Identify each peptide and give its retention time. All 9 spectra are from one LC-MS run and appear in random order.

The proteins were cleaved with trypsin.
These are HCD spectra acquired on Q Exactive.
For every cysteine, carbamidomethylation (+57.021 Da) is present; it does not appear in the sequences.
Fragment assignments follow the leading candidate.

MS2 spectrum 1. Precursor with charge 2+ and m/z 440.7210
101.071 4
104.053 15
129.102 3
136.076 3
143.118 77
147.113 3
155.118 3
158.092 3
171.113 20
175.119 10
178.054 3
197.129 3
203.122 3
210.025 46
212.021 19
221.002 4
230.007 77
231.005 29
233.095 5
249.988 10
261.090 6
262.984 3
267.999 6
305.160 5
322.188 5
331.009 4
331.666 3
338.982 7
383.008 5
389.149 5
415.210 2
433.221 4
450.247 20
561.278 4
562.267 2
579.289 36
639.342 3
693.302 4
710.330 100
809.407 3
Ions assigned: 175.119 is y1 +R; 322.188 is y2 +F; 450.247 is y3 +Q; 579.289 is y4 +E; 710.330 is y5 +M; 171.113 is b2 +AV; 158.092 is y1-NH3; 305.160 is y2-NH3; 433.221 is y3-NH3; 561.278 is y4-H2O; 562.267 is y4-NH3; 693.302 is y5-NH3; 143.118 is a2; 233.095 is int ME-CO; 261.090 is int ME; 389.149 is int MEQ; 101.071 is imm(Q); 104.053 is imm(M)
Proposed sequence: AVMEQFR
Conf.: 99%
tR = 36.0 min

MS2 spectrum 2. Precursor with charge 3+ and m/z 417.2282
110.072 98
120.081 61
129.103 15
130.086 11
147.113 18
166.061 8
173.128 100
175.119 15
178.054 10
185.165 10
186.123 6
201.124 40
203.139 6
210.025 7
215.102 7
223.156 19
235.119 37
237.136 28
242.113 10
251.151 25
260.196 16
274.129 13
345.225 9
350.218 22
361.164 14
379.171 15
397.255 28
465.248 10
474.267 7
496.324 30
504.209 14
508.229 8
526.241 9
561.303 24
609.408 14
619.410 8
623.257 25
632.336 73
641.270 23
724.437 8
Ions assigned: 147.113 is y1 +K; 260.196 is y2 +I; 397.255 is y3 +H; 496.324 is y4 +V; 609.408 is y5 +I; 724.437 is y6 +D; 235.119 is b2 +HP; 379.171 is b4 +GS; 526.241 is b5 +F; 641.270 is b6 +D; 129.103 is y1-H2O; 130.086 is y1-NH3; 274.129 is b3-H2O; 361.164 is b4-H2O; 508.229 is b5-H2O; 623.257 is b6-H2O; 223.156 is int HI-CO; 237.136 is int VH; 242.113 is int PGS; 251.151 is int HI; 350.218 is int IVH; 465.248 is int DIVH; 504.209 is int PGSFD; 110.072 is imm(H); 120.081 is imm(F)
Proposed sequence: HPGSFDIVHIK
Conf.: 99%
tR = 37.4 min

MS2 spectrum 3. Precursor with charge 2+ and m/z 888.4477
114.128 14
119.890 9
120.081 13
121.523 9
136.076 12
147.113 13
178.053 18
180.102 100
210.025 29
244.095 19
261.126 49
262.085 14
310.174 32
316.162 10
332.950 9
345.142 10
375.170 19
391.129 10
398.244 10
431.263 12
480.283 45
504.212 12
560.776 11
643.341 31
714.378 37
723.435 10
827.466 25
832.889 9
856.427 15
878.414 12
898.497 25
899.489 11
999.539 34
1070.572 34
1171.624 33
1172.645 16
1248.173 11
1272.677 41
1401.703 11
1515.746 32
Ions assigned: 147.113 is y1 +K; 310.174 is y2 +Y; 480.283 is y4 +GI; 643.341 is y5 +Y; 714.378 is y6 +A; 827.466 is y7 +L; 898.497 is y8 +A; 999.539 is y9 +T; 1070.572 is y10 +A; 1171.624 is y11 +T; 1272.677 is y12 +T; 1401.703 is y13 +E; 1515.746 is y14 +N; 261.126 is b2 +LM(ox); 375.170 is b3 +N; 504.212 is b4 +E; 262.085 is int M(ox)N; 391.129 is int M(ox)NE; 136.076 is imm(Y)
Proposed sequence: LM(ox)NETTATALAYGIYK
Conf.: 99%
tR = 48.5 min

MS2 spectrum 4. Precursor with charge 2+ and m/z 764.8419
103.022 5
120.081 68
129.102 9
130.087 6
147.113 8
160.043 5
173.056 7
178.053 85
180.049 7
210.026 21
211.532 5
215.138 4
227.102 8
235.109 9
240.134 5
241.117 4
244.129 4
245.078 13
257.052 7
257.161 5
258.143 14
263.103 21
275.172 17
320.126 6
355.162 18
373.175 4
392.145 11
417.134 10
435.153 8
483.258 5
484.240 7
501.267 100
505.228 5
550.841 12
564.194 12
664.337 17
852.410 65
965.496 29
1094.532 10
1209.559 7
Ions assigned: 147.113 is y1 +K; 275.172 is y2 +Q; 501.267 is y4 +PE; 664.337 is y5 +Y; 852.410 is y7 +ST; 965.496 is y8 +I; 1094.532 is y9 +E; 1209.559 is y10 +D; 173.056 is b2 +GD; 320.126 is b3 +F; 435.153 is b4 +D; 564.194 is b5 +E; 129.102 is y1-H2O; 130.087 is y1-NH3; 257.161 is y2-H2O; 258.143 is y2-NH3; 483.258 is y4-H2O; 484.240 is y4-NH3; 227.102 is int PE; 235.109 is int DF-CO; 245.078 is int DE; 263.103 is int DF; 355.162 is int PEQ; 392.145 is int FDE; 505.228 is int FDEI; 120.081 is imm(F)
Proposed sequence: GDFDEISTYPEQK
Conf.: 99%
tR = 43.8 min

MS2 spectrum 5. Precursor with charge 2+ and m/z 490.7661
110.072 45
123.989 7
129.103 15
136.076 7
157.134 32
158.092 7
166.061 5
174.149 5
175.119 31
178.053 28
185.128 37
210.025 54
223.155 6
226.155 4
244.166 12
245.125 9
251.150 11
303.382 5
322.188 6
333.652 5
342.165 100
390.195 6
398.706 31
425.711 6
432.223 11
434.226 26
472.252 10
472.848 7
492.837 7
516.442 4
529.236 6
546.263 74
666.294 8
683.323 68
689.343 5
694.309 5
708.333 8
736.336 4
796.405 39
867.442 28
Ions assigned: 175.119 is y1 +R; 432.223 is y3 +QE; 546.263 is y4 +N; 683.323 is y5 +H; 342.165 is y5(2+); 796.405 is y6 +L; 398.706 is y6(2+); 867.442 is y7 +A; 434.226 is y7(2+); 185.128 is b2 +IA; 158.092 is y1-NH3; 529.236 is y4-NH3; 666.294 is y5-NH3; 333.652 is y5-NH3(2+); 390.195 is y6-NH3(2+); 425.711 is y7-NH3(2+); 157.134 is a2; 223.155 is int LH-CO; 251.150 is int LH; 322.188 is int ALH; 110.072 is imm(H)
Proposed sequence: IALHNQER
Conf.: 99%
tR = 25.9 min

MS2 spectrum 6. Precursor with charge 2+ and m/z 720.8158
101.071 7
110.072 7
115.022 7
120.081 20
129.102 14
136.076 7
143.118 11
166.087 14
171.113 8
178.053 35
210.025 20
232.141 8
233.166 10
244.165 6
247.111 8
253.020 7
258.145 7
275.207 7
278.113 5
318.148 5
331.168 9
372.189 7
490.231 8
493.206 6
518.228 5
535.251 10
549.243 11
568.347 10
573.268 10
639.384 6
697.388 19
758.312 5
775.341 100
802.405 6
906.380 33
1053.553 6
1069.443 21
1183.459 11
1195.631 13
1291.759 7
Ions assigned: 232.141 is y2 +GR; 549.243 is y5 +GME; 775.341 is y7 +PE; 906.380 is y8 +M; 1069.443 is y9 +Y; 258.145 is b3 +SGL; 372.189 is b4 +N; 535.251 is b5 +Y; 758.312 is y7-NH3; 518.228 is b5-NH3; 143.118 is int GL-CO; 171.113 is int GL; 278.113 is int NY; 136.076 is imm(Y)
Proposed sequence: SGLNYMPEGMEGR
Conf.: 99%
Looks chimeric with: VM(ox)AAENIPENPLK (2+, m/z 721.37): 247.111 is b2; 318.148 is b3; 697.388 is y6; 1053.553 is y9; 1195.631 is y11
tR = 44.1 min

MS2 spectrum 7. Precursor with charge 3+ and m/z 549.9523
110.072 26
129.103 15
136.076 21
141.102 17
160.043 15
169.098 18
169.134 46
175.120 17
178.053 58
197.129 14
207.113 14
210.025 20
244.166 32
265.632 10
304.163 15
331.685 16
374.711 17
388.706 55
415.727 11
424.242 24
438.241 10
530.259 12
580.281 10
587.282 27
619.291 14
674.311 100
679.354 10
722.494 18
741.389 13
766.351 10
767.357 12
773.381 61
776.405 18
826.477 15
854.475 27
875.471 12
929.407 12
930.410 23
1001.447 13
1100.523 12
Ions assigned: 175.120 is y1 +R; 304.163 is y2 +E; 530.259 is y4 +PE; 265.632 is y4(2+); 587.282 is y5 +G; 674.311 is y6 +S; 773.381 is y7 +V; 1100.523 is y10 +NNV; 619.291 is y11(2+) +H; 197.129 is b2 +PV; 331.685 is b6(2+); 776.405 is b7 +N; 388.706 is b7(2+); 875.471 is b8 +V; 438.241 is b8(2+); 169.134 is a2; 110.072 is imm(H)
Proposed sequence: PVTIHNNVVSGPEER
Conf.: 99%
tR = 33.7 min

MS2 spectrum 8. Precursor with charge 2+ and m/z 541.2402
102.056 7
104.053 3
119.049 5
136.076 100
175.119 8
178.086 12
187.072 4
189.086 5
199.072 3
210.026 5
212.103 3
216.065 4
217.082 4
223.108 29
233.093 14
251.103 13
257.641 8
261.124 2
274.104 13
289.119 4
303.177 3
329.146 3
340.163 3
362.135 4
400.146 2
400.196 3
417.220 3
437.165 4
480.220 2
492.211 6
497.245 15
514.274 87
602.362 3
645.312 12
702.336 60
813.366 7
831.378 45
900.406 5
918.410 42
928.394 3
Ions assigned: 175.119 is y1 +R; 303.177 is y2 +Q; 417.220 is y3 +N; 514.274 is y4 +P; 257.641 is y4(2+); 645.312 is y5 +M; 702.336 is y6 +G; 831.378 is y7 +E; 918.410 is y8 +S; 251.103 is b2 +YS; 437.165 is b4 +EG; 400.196 is y3-NH3; 497.245 is y4-NH3; 813.366 is y7-H2O; 900.406 is y8-H2O; 233.093 is b2-H2O; 362.135 is b3-H2O; 223.108 is a2; 187.072 is int EG; 189.086 is int SE-CO; 199.072 is int SE-H2O; 212.103 is int PN; 217.082 is int SE; 274.104 is int SEG; 340.163 is int PNQ; 102.056 is imm(E); 104.053 is imm(M); 136.076 is imm(Y)
Proposed sequence: YSEGMPNQR
Conf.: 99%
tR = 29.4 min

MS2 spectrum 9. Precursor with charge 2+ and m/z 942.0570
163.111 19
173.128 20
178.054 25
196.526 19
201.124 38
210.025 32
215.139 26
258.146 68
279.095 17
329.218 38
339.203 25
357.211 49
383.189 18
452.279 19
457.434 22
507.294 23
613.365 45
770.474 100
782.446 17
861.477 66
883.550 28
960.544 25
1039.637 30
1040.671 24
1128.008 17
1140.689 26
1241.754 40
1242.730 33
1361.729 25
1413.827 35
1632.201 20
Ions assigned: 770.474 is y7; 883.550 is y8 +L; 1039.637 is y10 +GV; 1140.689 is y11 +T; 1241.754 is y12 +T; 1413.827 is y14 +TA; 201.124 is b2 +TV; 258.146 is b3 +G; 357.211 is b4 +V; 339.203 is b4-H2O; 452.279 is b5-H2O; 173.128 is a2; 329.218 is a4; 215.139 is int IT
Proposed sequence: TVGVITATTGVLPQLSVVK
Conf.: 90%
tR = 57.2 min